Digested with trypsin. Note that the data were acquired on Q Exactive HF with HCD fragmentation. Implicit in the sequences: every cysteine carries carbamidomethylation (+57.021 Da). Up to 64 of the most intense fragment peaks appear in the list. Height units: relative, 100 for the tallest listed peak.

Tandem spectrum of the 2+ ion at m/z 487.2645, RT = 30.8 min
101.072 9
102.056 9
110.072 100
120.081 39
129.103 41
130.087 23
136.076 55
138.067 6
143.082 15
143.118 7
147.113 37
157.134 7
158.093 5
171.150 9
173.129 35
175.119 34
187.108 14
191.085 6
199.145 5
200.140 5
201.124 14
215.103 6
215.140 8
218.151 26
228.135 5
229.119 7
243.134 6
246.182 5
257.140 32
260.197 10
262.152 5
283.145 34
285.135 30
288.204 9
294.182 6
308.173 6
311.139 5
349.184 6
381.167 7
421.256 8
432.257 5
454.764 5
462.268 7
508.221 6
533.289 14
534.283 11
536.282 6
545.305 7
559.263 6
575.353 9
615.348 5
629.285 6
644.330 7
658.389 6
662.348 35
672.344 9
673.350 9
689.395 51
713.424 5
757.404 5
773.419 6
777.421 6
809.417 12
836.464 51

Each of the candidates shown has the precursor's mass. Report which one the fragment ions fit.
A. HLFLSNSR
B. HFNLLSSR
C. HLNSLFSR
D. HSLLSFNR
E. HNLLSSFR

Choice B (HFNLLSSR). Ion matches (b and y): 3 for A, 8 for B, 3 for C, 2 for D and 2 for E.

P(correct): 0.99
Interpreted peaks:
110.072  imm(H)
689.395  y(6)
836.464  y(7)
120.081  imm(F)
175.119  y(1)
257.140  a(2)
285.135  b(2)
575.353  y(5)
381.167  b(3)-18
462.268  y(4)
349.184  y(3)
158.093  y(1)-17
262.152  y(2)